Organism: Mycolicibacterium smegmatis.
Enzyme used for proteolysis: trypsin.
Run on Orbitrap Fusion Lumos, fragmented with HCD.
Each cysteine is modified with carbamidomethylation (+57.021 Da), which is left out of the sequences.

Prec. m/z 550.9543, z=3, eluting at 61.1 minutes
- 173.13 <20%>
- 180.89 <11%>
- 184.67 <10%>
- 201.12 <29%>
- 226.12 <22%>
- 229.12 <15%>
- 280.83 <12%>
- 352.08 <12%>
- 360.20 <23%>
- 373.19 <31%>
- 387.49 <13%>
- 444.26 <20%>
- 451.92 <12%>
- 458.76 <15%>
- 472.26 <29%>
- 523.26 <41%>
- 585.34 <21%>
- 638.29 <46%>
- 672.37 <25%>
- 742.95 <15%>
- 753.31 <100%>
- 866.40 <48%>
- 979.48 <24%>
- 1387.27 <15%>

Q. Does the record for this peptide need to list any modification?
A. No, none.

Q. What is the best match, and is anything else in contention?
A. LSPGAFVLLDDYANR
Posterior probability: 0.99

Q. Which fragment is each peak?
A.
y3: 360.20
y4: 523.26
y5: 638.29
y6: 753.31
y7: 866.40
y8: 979.48
b2: 201.12
b7: 672.37
a2: 173.13
int PGA: 226.12
int LD: 229.12
int PGAF: 373.19
int PGAFV: 472.26
int PGAFVL: 585.34